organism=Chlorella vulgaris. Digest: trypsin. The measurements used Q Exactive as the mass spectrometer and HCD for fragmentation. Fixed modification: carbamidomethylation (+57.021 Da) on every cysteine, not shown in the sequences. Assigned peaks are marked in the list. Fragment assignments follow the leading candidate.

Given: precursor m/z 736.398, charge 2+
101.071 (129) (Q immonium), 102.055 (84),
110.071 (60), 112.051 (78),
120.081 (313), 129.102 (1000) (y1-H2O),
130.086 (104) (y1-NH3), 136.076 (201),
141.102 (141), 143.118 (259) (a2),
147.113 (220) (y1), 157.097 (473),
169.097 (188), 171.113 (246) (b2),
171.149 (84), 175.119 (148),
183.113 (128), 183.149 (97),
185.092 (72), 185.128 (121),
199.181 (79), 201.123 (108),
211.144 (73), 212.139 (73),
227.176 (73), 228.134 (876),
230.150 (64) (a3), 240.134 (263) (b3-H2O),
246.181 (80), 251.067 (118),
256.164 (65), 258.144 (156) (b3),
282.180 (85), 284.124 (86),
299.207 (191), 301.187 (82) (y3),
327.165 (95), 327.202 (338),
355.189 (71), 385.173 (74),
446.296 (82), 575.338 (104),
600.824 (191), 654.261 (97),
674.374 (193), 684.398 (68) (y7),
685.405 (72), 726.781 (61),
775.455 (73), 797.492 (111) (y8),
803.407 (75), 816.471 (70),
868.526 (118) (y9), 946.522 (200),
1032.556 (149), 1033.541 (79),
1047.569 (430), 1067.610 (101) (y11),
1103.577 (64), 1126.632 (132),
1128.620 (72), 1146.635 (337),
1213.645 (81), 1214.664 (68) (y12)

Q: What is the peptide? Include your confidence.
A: GLSM(+15.99)AQALAAQLGPK
Estimated probability: 0.99
Likely also present: GVAVVTGNTVESIVK/2 at m/z 736.92, with b2 157.097, b3 228.134, y2 246.181, b4 327.202, y4 446.296, y5 575.338, y7 775.455, y9 946.522, y10 1047.569, y11 1146.635